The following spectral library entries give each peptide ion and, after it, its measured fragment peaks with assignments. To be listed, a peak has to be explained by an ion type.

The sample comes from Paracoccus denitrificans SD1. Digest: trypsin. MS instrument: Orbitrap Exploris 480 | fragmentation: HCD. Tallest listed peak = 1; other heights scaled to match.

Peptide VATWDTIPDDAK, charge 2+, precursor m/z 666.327
[
545.257, 1.00 y5
874.414, 0.54 y8
171.113, 0.39 b2
260.139, 0.25 internal TW-CO
759.388, 0.22 y7
143.118, 0.22 a2
159.092, 0.22 immonium W
1060.495, 0.19 y9
288.134, 0.18 internal TW
272.160, 0.16 b3
218.150, 0.15 y2
658.340, 0.12 y6
403.161, 0.12 internal TWD
333.177, 0.10 y3
856.400, 0.09 y8-H2O
1161.546, 0.09 y10
328.113, 0.08 internal PDD
399.151, 0.07 internal PDDA
147.113, 0.07 y1
527.246, 0.07 y5-H2O
129.102, 0.06 y1-H2O
607.789, 0.06 y11-H2O++
522.239, 0.06 y9-NH3++
302.113, 0.05 internal WD
173.092, 0.05 internal AT
385.151, 0.05 internal TWD-H2O
254.150, 0.05 b3-H2O
1232.578, 0.05 y11
440.228, 0.05 b4-H2O
656.305, 0.04 b6-H2O
270.124, 0.03 internal TW-H2O
504.207, 0.03 internal TWDT
657.324, 0.03 parent-H2O++
572.267, 0.03 y10-H2O++
448.204, 0.03 y4
130.086, 0.03 y1-NH3
474.198, 0.02 internal ATWD
145.097, 0.02 internal AT-CO
]
Est. probability: 0.99

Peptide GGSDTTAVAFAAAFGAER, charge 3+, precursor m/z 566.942
[
120.081, 1.00 immonium F
579.288, 0.61 y5
432.219, 0.59 y4
721.363, 0.49 y7
650.326, 0.47 y6
792.399, 0.28 y8
175.119, 0.22 y1
290.149, 0.17 y5++
742.335, 0.13 b9-H2O
939.464, 0.13 y9
760.343, 0.12 b9
1010.502, 0.11 y10
191.118, 0.10 internal AF-CO
219.113, 0.10 internal AF
143.118, 0.09 internal AV-CO
889.410, 0.08 b10-H2O
572.230, 0.08 b7-H2O
671.305, 0.08 b8-H2O
689.307, 0.08 b8
143.081, 0.07 internal AA
375.199, 0.07 y3
171.113, 0.06 internal AV
907.419, 0.06 b10
590.244, 0.04 b7
415.193, 0.03 y4-NH3
562.263, 0.03 y5-NH3
202.083, 0.03 b3
978.454, 0.03 b11
418.157, 0.03 b5
960.443, 0.02 b11-H2O
325.666, 0.02 y6++
173.092, 0.02 internal TA
242.149, 0.02 internal AVA
214.119, 0.02 internal AAA
304.163, 0.02 y2
317.107, 0.02 b4
]
Est. probability: 0.99

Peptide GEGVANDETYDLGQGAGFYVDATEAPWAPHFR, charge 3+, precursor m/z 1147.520
[
910.468, 1.00 y7
556.299, 0.72 y4
981.505, 0.43 y8
1397.662, 0.38 y12
627.337, 0.24 y5
1496.724, 0.23 y13
315.166, 0.22 a4
244.092, 0.21 b3
1211.601, 0.21 y10
455.738, 0.21 y7++
1282.629, 0.20 y11
1110.538, 0.20 y9
1659.795, 0.16 y14
1863.881, 0.14 y16
813.412, 0.10 y6
386.204, 0.09 a5
343.161, 0.09 b4
1991.951, 0.08 y18
1151.457, 0.08 b11
1549.686, 0.07 y28++
1145.568, 0.06 y21++
1335.124, 0.04 y24++
626.240, 0.04 b7-NH3
414.197, 0.04 b5
1506.654, 0.04 b15
322.186, 0.04 y2
1264.533, 0.04 b12
1781.771, 0.04 b18
1247.524, 0.04 b12-NH3
539.271, 0.04 y4-NH3
2177.014, 0.03 y20
996.477, 0.03 y18++
]
Est. probability: 0.99

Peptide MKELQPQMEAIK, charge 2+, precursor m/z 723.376
[
816.429, 1.00 y7
129.102, 0.87 y1-H2O
1186.607, 0.38 y10
389.184, 0.33 b3
260.143, 0.27 b2
1057.571, 0.25 y9
658.358, 0.16 y11++ isotope
927.448, 0.16 y8-NH3
944.479, 0.15 y8
147.113, 0.14 y1
130.086, 0.14 y1-NH3
657.854, 0.13 y11++
630.327, 0.12 b5
331.235, 0.12 y3
613.298, 0.07 b5-NH3
557.238, 0.07 internal PQMEA
101.072, 0.05 immonium Q
104.053, 0.05 immonium M
670.322, 0.05 internal PQMEAI
260.196, 0.05 y2
502.268, 0.04 b4
]
Est. probability: 0.99